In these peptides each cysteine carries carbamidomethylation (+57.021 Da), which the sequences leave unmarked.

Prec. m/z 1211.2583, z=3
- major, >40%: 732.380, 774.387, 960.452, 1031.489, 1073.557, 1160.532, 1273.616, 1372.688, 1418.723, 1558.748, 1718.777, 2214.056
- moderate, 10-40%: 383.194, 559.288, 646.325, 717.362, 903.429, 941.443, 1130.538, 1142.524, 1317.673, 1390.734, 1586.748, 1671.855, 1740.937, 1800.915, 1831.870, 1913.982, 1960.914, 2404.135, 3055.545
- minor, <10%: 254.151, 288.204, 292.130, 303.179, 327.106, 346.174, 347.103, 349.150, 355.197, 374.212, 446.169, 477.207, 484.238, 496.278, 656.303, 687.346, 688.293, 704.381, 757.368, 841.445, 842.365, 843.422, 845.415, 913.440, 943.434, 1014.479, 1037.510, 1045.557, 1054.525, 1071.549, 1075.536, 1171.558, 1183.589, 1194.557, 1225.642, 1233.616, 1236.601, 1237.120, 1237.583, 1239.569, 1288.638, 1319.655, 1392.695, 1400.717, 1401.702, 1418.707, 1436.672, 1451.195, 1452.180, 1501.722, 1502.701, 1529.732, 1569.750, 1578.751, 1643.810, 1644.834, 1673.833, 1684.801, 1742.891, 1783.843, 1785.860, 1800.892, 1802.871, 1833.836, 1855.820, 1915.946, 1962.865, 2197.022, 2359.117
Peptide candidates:
#1 GQYQVRPPFPFTPGVEICGEVLEAGEGASGQAGAR [0.99]
Mods: only the fixed ones | Calculated monoisotopic mass: 3630.7525 Da | Precursor error: +0.1 ppm | Explained intensity: 82% | Bond coverage: 23 of 34 | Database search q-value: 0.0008 | Protein match: Quinone oxidoreductase 1 (qorA5, A0ABY3YUP8) | Protein positions: 50-84 | Taxon: Streptomyces rimosus | Order taken from the database: G1-Y3, V5-R6, P7-F9, P10-F11, P13-V15, G30-Q31, G33-R35
Assigned peaks:
303.179 → y3
374.212 → y4
559.288 → y6
646.325 → y7
717.362 → y8
774.387 → y9
903.429 → y10
960.452 → y11
1031.489 → y12
1160.532 → y13
1273.616 → y14
1372.688 → y15
1501.722 → y16
1558.748 → y17
1718.777 → y18
1831.870 → y19
1960.914 → y20
2214.056 → y23
349.150 → b3
477.207 → b4
732.380 → b6
1073.557 → b9
1317.673 → b11
1418.723 → b12
1671.855 → b15
1800.915 → b16
1913.982 → b17
1037.510 → b18²⁺
1130.538 → b20²⁺
2359.117 → b21
1236.601 → b22²⁺
757.368 → y9-NH3
943.434 → y11-NH3
1014.479 → y12-NH3
1142.524 → y13-H2O
2197.022 → y23-NH3
1569.750 → y31-NH3²⁺
1400.717 → b12-H2O
1401.702 → b12-NH3
1171.558 → b21-NH3²⁺
1684.801 → b33-H2O²⁺
704.381 → a6
1045.557 → a9
1390.734 → a12
254.151 → internal-PGV
292.130 → internal-QY
346.174 → internal-PFT
347.103 → internal-CGE
355.197 → internal-TPGV
383.194 → internal-PGVE
446.169 → internal-CGEV
496.278 → internal-PGVEI
656.303 → internal-PGVEIC
687.346 → internal-PPFPFT

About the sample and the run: Organism of origin: Streptomyces rimosus subsp. rimosus. The sample: material: cells. Protease for the digest: trypsin. For these measurements the instrument was Q Exactive HF. Fragment peaks have been charge-reduced to 1+ wherever their charge could be determined.